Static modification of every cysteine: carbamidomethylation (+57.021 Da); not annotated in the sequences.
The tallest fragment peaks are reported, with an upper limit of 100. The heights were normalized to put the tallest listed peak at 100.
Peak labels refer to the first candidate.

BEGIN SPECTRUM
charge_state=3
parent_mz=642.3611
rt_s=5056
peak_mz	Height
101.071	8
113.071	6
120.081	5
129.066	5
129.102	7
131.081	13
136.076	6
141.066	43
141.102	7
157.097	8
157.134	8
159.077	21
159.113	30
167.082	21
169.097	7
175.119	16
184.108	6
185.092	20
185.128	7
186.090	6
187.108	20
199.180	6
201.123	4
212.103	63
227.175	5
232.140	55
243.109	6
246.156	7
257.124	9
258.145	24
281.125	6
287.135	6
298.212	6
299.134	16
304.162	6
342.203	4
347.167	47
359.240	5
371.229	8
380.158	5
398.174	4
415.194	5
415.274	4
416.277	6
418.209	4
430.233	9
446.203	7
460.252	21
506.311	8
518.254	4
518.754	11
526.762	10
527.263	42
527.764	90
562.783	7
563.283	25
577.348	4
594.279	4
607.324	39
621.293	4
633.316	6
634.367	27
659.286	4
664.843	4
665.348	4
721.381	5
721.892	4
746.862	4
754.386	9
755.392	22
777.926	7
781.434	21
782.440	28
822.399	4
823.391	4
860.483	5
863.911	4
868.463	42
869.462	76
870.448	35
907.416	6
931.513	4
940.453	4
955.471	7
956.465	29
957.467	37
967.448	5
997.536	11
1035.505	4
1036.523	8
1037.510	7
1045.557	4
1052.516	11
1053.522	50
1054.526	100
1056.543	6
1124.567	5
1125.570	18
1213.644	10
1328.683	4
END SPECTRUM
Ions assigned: [(860.483, "y_9"), (931.513, "y_10"), (1045.557, "y_11"), (1213.644, "y_13"), (607.324, "y_13++"), (1328.683, "y_14"), (664.843, "y_14++"), (721.381, "y_15++"), (777.926, "y_16++"), (187.108, "b_2"), (258.145, "b_3"), (371.229, "b_4"), (129.102, "y_1-H2O"), (169.097, "b_2-H2O"), (159.113, "a_2"), (665.348, "y_14++ isotope")]
Match: SVAIILDPANADGSVGAVKK
Chance of being right: 90%
Mods: none
Matched intensity: 12%
Bonds covered: 9 of 19
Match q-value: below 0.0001
Observed mass: 1924.061 Da
Order not shown by the fragments: S1-V2, P8-A9, D12-K20

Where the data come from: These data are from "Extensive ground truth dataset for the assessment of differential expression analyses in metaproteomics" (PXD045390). Protease used: trypsin. Instrument used: Orbitrap Exploris 480. Fragmentation used: HCD.